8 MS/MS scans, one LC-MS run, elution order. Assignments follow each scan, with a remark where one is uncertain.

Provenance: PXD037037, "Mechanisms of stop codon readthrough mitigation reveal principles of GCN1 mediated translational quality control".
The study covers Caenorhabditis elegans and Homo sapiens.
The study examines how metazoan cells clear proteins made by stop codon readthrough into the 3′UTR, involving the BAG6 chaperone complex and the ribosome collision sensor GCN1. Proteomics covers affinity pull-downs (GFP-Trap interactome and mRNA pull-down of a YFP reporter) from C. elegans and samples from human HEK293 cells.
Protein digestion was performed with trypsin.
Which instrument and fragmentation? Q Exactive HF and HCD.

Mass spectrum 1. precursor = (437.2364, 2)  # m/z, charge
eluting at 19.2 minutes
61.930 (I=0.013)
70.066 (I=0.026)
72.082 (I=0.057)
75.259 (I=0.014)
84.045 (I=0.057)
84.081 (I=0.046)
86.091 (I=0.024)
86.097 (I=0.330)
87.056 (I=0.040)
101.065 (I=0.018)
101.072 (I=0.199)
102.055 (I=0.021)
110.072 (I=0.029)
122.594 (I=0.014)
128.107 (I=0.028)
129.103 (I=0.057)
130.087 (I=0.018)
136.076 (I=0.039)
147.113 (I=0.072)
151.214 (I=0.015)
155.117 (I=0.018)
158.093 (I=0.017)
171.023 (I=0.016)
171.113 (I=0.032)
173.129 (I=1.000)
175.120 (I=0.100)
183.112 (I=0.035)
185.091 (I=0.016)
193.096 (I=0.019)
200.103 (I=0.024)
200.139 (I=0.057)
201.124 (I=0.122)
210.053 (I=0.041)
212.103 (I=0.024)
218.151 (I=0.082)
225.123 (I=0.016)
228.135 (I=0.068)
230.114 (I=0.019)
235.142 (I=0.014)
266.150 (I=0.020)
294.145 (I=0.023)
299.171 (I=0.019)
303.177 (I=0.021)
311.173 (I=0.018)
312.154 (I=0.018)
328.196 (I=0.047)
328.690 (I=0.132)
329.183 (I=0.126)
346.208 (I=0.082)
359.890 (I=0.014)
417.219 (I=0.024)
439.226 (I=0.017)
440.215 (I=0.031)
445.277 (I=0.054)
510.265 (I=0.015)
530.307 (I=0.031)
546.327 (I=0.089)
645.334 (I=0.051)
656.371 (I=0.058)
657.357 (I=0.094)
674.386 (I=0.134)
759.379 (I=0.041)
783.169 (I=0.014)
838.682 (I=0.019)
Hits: {"LNDLNQR as its M+1 isotope": 0.95}
PTMs: none
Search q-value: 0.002
Interpreted peaks:
- 175.120: y1+
- 303.177: y2+
- 417.219: y3+
- 530.307: y4+
- 645.334: y5+
- 759.379: y6+
- 228.135: b2+
- 158.093: y1-NH3+
- 439.226: b4-NH3+
- 200.139: a2+
- 84.045: immonium Q-NH3
- 86.097: immonium L/I
- 87.056: immonium N
- 101.072: immonium Q

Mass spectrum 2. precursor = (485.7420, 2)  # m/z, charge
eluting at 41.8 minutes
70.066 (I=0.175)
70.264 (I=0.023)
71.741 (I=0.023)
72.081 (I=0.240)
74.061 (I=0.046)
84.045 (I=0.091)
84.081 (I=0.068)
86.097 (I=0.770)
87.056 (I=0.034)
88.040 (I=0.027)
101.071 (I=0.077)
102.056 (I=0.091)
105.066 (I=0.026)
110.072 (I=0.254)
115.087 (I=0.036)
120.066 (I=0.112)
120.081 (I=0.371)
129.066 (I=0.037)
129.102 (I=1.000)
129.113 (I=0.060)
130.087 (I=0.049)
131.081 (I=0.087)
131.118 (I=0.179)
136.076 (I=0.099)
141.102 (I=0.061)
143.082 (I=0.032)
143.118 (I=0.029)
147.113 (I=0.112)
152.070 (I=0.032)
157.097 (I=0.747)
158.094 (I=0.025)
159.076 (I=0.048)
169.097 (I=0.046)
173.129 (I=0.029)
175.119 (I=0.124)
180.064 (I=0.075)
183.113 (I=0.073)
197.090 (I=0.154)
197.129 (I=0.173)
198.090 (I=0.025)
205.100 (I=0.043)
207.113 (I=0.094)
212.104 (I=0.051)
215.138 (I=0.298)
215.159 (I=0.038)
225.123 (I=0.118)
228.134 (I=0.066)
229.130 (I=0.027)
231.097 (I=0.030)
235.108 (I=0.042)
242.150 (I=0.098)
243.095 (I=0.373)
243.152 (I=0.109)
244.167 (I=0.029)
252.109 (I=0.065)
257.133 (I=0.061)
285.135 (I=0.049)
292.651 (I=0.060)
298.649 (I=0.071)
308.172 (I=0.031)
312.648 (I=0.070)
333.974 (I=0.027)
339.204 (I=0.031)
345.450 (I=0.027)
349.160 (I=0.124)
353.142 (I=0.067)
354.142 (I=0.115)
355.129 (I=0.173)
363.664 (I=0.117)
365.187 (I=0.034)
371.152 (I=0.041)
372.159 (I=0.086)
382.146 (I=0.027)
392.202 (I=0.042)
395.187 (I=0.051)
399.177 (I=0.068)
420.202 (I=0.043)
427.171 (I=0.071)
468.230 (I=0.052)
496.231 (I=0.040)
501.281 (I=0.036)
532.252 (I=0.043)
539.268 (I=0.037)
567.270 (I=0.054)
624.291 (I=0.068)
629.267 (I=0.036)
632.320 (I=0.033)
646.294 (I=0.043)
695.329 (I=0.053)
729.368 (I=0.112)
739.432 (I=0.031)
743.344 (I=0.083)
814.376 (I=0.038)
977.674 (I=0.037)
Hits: {"GVAPNHFQT": 0.99}
PTMs: none
Error: +2.7 ppm
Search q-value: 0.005
Interpreted peaks:
- 120.066: y1+
- 532.252: y4+
- 646.294: y5+
- 743.344: y6+
- 814.376: y7+
- 157.097: b2+
- 228.134: b3+
- 102.056: y1-H2O+
- 231.097: y2-NH3+
- 629.267: y5-NH3+
- 363.664: y6-NH3++
- 399.177: y7-NH3++
- 129.102: a2+
- 349.160: internal PNH
- 496.231: internal PNHF
- 624.291: internal PNHFQ
- 70.066: immonium P
- 72.081: immonium V
- 74.061: immonium T
- 84.045: immonium Q-NH3
- 87.056: immonium N
- 101.071: immonium Q
- 110.072: immonium H
- 120.081: immonium F

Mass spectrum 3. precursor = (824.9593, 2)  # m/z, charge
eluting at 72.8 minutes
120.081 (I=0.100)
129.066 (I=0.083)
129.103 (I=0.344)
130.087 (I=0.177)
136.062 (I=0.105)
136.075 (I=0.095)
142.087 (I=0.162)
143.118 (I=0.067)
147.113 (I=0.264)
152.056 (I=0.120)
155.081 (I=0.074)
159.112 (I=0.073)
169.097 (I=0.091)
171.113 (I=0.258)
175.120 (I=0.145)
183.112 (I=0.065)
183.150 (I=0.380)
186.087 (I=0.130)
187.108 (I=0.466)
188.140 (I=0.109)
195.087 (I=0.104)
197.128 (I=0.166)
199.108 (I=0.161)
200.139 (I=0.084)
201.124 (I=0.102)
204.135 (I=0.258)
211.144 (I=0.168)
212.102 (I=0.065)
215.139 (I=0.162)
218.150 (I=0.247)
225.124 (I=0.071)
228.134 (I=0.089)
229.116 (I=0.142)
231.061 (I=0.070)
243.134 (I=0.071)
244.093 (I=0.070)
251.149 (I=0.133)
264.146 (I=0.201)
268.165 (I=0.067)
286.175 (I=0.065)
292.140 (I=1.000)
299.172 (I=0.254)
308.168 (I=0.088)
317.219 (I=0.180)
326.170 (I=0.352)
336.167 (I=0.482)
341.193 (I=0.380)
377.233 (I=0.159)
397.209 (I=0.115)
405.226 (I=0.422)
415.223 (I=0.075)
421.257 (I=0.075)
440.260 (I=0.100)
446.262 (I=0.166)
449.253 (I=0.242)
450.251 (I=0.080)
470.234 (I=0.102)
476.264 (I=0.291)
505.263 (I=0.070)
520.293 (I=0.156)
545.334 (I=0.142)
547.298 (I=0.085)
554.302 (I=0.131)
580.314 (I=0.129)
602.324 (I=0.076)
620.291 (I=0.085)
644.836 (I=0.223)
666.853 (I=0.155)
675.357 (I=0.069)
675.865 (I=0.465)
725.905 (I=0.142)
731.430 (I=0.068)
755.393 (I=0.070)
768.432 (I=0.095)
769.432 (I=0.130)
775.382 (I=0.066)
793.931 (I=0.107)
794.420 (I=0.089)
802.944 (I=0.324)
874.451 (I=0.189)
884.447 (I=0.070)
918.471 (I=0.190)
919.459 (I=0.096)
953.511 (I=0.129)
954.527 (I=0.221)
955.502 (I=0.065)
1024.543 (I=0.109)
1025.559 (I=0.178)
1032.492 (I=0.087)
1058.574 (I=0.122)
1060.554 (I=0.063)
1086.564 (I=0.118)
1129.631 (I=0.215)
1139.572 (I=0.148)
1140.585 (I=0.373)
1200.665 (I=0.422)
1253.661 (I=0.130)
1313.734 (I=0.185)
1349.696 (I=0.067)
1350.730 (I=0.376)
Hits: unidentified

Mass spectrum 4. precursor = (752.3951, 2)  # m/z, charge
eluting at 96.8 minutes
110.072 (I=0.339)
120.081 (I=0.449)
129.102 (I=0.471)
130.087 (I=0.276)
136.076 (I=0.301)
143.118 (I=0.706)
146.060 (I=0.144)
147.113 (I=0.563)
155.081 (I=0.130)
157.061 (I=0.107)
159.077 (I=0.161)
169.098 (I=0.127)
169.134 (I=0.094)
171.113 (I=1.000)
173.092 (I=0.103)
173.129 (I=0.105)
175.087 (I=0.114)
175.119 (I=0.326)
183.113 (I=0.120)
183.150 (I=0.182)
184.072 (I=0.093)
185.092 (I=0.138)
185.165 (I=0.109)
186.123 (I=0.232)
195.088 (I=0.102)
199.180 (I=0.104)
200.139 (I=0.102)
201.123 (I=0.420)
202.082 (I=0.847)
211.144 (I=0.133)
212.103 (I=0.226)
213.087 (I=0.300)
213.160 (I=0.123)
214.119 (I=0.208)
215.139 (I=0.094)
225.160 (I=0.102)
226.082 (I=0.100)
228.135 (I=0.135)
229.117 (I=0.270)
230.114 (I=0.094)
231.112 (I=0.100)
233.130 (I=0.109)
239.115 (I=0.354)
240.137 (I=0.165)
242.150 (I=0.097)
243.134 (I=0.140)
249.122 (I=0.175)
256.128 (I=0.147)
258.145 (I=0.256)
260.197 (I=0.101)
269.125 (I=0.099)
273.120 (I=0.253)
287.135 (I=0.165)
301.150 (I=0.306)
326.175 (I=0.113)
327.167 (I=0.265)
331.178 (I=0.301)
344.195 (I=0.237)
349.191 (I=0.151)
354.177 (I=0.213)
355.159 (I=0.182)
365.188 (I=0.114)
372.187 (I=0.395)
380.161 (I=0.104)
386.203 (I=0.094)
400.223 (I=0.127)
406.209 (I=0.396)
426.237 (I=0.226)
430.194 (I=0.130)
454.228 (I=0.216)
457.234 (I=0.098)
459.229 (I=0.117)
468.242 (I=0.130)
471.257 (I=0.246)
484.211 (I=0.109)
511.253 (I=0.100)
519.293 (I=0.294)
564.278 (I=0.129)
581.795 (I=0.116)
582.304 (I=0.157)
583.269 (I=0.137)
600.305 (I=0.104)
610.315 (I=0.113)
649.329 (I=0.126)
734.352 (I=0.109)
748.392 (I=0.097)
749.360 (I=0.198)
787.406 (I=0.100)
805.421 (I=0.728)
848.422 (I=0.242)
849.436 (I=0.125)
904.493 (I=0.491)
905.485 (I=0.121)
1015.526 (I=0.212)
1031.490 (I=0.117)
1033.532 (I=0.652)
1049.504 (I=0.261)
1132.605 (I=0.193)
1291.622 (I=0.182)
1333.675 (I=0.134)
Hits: {"VASNVEVGTQLGW[Oxidation]K": 0.90}
PTMs: oxidation on W13
Error: +1.8 ppm
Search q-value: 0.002
Interpreted peaks:
- 147.113: y1+
- 349.191: y2+
- 406.209: y3+
- 519.293: y4+
- 748.392: y6+
- 805.421: y7+
- 904.493: y8+
- 1033.532: y9+
- 1132.605: y10+
- 1333.675: y12+
- 171.113: b2+
- 258.145: b3+
- 372.187: b4+
- 471.257: b5+
- 600.305: b6+
- 129.102: y1-H2O+
- 130.087: y1-NH3+
- 331.178: y2-H2O+
- 787.406: y7-H2O+
- 1015.526: y9-H2O+
- 240.137: b3-H2O+
- 354.177: b4-H2O+
- 355.159: b4-NH3+
- 454.228: b5-NH3+
- 583.269: b6-NH3+
- 143.118: a2+
- 344.195: a4+
- 269.125: internal GTQ-H2O
- 273.120: internal ASN
- 287.135: internal GTQ
- 301.150: internal SNV
- 386.203: internal VGTQ
- 400.223: internal GTQL
- 430.194: internal SNVE

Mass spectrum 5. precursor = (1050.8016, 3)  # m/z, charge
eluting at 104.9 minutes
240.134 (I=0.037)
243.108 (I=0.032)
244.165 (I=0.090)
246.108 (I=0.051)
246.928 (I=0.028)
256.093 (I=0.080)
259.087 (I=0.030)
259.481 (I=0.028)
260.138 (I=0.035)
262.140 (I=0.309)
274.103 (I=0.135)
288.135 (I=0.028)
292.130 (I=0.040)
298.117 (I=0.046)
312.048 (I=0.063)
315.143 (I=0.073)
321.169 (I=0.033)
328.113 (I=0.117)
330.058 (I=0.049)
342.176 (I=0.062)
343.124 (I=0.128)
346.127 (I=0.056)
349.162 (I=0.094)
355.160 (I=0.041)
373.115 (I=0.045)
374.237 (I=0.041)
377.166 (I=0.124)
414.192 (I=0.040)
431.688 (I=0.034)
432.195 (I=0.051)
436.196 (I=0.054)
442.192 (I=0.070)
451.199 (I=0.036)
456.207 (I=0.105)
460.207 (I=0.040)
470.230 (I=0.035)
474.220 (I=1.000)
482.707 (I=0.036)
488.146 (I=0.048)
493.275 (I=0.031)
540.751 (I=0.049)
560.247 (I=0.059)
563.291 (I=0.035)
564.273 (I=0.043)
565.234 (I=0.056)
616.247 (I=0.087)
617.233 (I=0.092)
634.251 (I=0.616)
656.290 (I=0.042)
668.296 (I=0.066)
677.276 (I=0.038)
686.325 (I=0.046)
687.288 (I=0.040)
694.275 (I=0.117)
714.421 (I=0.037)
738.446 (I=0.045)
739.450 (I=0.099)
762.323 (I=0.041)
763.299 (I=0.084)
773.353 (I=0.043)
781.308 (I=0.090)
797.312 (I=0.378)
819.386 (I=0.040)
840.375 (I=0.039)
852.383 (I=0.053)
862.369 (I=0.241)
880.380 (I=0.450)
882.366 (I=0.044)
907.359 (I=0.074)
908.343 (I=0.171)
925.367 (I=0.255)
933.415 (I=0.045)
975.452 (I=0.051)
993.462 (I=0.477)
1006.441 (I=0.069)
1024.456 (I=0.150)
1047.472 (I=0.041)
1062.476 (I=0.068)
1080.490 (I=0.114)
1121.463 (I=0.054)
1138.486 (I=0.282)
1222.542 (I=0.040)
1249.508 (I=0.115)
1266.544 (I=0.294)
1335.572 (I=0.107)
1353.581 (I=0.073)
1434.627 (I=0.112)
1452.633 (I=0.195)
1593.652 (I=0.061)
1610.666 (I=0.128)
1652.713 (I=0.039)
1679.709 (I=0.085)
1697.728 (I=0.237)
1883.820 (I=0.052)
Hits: {"GGPHSEESVISGESVSGTWQNVQYC[Carbamidomethyl]PDDK as its M+1 isotope": 0.99}
PTMs: carbamidomethylation on C25
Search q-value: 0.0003
Interpreted peaks:
- 262.140: y2+
- 377.166: y3+
- 474.220: y4+
- 634.251: y5+
- 797.312: y6+
- 925.367: y7+
- 1024.456: y8+
- 1138.486: y9+
- 1610.666: y13+
- 349.162: b4+
- 436.196: b5+
- 565.234: b6+
- 694.275: b7+
- 781.308: b8+
- 880.380: b9+
- 993.462: b10+
- 1080.490: b11+
- 540.751: b11++
- 1266.544: b13+
- 1353.581: b14+
- 1452.633: b15+
- 1697.728: b18+
- 1883.820: b19+
- 1006.441: b20++
- 456.207: y4-H2O+
- 616.247: y5-H2O+
- 617.233: y5-NH3+
- 907.359: y7-H2O+
- 908.343: y7-NH3+
- 1121.463: y9-NH3+
- 1249.508: y10-NH3+
- 1593.652: y13-NH3+
- 1679.709: y14-H2O+
- 763.299: b8-H2O+
- 862.369: b9-H2O+
- 431.688: b9-H2O++
- 975.452: b10-H2O+
- 1062.476: b11-H2O+
- 560.247: b12-H2O++
- 1335.572: b14-H2O+
- 668.296: b14-H2O++
- 1434.627: b15-H2O+
- 840.375: b18-H2O++
- 933.415: b19-H2O++
- 852.383: a9+
- 243.108: internal QN
- 246.108: internal SGT
- 256.093: internal SGE-H2O
- 260.138: internal TW-CO
- 274.103: internal SGE
- 288.135: internal TW
- 292.130: internal QY
- 315.143: internal WQ
- 328.113: internal PDD
- 342.176: internal QNV
- 373.115: internal C[Carbamidomethyl]PD
- 488.146: internal C[Carbamidomethyl]PDD

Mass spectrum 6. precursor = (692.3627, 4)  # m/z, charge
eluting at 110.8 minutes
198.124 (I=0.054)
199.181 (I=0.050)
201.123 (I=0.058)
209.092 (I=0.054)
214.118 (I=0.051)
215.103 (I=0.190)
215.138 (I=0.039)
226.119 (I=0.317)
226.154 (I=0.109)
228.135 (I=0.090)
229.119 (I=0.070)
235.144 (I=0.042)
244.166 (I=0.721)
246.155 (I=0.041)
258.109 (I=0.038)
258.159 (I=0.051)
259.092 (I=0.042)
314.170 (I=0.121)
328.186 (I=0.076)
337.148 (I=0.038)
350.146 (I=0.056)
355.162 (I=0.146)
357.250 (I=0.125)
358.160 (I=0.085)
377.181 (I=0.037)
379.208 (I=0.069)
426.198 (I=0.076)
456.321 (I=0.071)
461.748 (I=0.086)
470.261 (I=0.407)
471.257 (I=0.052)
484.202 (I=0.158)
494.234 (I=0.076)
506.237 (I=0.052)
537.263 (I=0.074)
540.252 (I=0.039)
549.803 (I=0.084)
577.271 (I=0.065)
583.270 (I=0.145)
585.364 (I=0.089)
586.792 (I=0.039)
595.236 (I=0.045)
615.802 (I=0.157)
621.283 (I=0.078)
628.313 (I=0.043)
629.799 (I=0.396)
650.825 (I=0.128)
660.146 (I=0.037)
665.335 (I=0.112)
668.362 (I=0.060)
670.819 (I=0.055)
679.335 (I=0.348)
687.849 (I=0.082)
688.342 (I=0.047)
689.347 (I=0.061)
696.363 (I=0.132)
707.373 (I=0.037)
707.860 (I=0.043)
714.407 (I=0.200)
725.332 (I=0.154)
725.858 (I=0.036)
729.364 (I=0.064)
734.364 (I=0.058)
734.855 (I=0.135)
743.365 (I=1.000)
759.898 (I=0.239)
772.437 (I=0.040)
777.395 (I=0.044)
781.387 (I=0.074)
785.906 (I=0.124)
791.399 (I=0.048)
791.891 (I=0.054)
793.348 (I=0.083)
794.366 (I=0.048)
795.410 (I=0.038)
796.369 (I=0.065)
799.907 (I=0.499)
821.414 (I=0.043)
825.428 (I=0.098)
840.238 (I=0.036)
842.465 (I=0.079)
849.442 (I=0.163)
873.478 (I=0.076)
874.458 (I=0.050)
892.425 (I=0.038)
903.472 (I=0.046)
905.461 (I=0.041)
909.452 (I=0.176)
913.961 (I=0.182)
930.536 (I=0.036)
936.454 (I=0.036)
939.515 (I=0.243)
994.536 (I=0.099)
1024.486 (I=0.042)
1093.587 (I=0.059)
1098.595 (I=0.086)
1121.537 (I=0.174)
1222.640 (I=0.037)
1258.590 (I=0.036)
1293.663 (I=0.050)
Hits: {"GQN[Deamidated]GPRNALPDHVQIVEPQEEVLPK as its M+1 isotope": 0.55, "GQNGPRN[Deamidated]ALPDHVQIVEPQEEVLPK as its M+1 isotope": 0.25}
Interpreted peaks, taking the likeliest candidate:
- 244.166: y2+
- 357.250: y3+
- 456.321: y4+
- 585.364: y5+
- 714.407: y6+
- 842.465: y7+
- 939.515: y8+
- 470.261: y8++
- 903.472: y24+++
- 725.332: b7+
- 796.369: b8+
- 909.452: b9+
- 1121.537: b11+
- 1258.590: b12+
- 629.799: b12++
- 679.335: b13++
- 743.365: b14++
- 799.907: b15++
- 849.442: b16++
- 913.961: b17++
- 226.154: y2-H2O+
- 825.428: y7-NH3+
- 461.748: y8-NH3++
- 892.425: b9-NH3+
- 621.283: b12-NH3++
- 670.819: b13-NH3++
- 734.364: b14-H2O++
- 734.855: b14-NH3++
- 791.399: b15-NH3++
- 687.849: precursor-NH3++++
- 198.124: internal PQ-CO
- 201.123: internal VE-CO
- 226.119: internal PQ
- 228.135: internal VQ
- 229.119: internal VE
- 258.109: internal QE
- 259.092: internal EE
- 337.148: internal EPQ-H2O
- 350.146: internal PDH
- 355.162: internal EPQ
- 358.160: internal EEV
- 484.202: internal EPQE
- 577.271: internal PDHVQ
- 583.270: internal PQEEV

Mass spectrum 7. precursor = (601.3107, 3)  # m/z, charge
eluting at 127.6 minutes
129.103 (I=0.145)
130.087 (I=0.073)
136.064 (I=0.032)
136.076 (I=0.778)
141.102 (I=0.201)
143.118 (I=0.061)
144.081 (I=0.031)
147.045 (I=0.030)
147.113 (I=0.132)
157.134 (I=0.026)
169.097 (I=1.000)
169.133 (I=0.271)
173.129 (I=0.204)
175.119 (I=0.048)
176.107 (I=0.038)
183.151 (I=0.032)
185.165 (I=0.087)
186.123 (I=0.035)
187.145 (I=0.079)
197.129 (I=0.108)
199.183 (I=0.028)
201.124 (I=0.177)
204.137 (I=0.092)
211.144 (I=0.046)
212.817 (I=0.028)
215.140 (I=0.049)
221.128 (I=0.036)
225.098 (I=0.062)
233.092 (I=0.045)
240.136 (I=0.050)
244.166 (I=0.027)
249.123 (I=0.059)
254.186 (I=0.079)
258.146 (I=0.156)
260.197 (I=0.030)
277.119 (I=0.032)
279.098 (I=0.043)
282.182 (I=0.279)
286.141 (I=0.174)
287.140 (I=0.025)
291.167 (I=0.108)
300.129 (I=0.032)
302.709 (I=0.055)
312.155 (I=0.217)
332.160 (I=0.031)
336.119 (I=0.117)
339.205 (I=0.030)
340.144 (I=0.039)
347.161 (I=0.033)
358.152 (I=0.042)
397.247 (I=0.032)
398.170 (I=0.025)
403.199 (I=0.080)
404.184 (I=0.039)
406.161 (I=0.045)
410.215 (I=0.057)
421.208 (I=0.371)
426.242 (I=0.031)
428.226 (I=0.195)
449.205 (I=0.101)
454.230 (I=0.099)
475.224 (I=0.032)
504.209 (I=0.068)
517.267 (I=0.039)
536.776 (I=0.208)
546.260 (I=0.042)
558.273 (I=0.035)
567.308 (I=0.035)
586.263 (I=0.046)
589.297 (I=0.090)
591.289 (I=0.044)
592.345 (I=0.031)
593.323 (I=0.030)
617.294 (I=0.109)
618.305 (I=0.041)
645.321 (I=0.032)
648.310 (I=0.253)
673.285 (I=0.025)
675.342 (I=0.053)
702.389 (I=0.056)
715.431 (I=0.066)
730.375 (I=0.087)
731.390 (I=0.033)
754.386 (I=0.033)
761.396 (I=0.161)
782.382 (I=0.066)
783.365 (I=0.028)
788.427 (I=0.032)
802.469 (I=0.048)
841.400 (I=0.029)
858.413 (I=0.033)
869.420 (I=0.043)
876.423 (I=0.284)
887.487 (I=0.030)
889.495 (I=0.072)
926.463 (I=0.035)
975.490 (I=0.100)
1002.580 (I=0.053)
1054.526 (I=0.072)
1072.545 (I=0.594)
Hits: {"YN[Deamidated]GIPAIPVDIGYHSGK": 0.98}
PTMs: deamidation on N2
Error: +3.1 ppm
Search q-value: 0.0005
Interpreted peaks:
- 147.113: y1+
- 204.137: y2+
- 291.167: y3+
- 428.226: y4+
- 591.289: y5+
- 648.310: y6+
- 761.396: y7+
- 876.423: y8+
- 975.490: y9+
- 1072.545: y10+
- 536.776: y10++
- 593.323: y11++
- 279.098: b2+
- 336.119: b3+
- 449.205: b4+
- 546.260: b5+
- 617.294: b6+
- 730.375: b7+
- 129.103: y1-H2O+
- 130.087: y1-NH3+
- 186.123: y2-H2O+
- 410.215: y4-H2O+
- 287.140: y5-H2O++
- 858.413: y8-H2O+
- 1054.526: y10-H2O+
- 421.208: a4+
- 589.297: a6+
- 282.182: internal IPA
- 286.141: internal N[Deamidated]GI
- 312.155: internal PVD
- 339.205: internal GIPA
- 358.152: internal GYH
- 645.321: internal PVDIGY
- 136.076: immonium Y

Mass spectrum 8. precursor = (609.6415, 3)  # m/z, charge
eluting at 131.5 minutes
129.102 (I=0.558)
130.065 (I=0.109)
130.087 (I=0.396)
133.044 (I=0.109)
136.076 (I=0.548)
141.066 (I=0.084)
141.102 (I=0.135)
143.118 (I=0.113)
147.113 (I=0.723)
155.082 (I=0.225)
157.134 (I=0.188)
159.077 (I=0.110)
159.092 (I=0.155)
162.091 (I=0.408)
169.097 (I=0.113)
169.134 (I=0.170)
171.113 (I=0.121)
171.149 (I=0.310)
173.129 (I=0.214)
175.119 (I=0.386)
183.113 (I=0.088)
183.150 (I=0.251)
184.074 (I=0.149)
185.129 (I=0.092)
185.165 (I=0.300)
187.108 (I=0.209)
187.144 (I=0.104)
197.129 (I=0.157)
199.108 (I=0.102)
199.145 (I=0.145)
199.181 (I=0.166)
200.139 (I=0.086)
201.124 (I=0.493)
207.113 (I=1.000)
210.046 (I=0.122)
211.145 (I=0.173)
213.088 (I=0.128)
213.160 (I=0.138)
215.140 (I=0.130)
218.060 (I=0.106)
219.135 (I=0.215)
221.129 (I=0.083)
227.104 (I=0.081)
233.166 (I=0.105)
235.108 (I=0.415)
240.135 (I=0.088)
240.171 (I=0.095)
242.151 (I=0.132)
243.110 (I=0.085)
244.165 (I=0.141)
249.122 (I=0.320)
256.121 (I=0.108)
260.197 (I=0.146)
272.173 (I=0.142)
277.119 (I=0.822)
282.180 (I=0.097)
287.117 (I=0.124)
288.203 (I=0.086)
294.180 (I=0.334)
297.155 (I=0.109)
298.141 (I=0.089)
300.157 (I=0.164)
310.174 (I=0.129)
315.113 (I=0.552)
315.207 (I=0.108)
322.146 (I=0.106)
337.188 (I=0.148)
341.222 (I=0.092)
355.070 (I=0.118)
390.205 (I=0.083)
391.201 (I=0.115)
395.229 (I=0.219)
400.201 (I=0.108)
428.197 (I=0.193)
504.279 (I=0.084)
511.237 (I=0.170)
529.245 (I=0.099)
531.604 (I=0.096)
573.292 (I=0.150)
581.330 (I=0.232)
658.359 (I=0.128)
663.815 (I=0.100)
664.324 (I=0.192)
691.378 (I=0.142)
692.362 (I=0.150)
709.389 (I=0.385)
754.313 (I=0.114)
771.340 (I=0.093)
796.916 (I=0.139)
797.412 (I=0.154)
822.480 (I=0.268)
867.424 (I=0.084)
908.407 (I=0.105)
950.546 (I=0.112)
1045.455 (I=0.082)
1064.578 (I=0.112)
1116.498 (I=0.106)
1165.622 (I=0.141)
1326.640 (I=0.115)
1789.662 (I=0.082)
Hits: {"FSPGC[Carbamidomethyl]LTNQIQK[Carboxymethyl]TFK": 0.75}
Interpreted peaks:
- 147.113: y1+
- 294.180: y2+
- 395.229: y3+
- 581.330: y4+
- 709.389: y5+
- 822.480: y6+
- 1064.578: y8+
- 1165.622: y9+
- 796.916: y13++
- 235.108: b2+
- 129.102: y1-H2O+
- 130.087: y1-NH3+
- 691.378: y5-H2O+
- 692.362: y5-NH3+
- 207.113: a2+
- 315.113: internal PGC[Carbamidomethyl]
- 428.197: internal PGC[Carbamidomethyl]L
- 529.245: internal PGC[Carbamidomethyl]LT
- 133.044: immonium C(cam)
- 797.412: y13++ isotope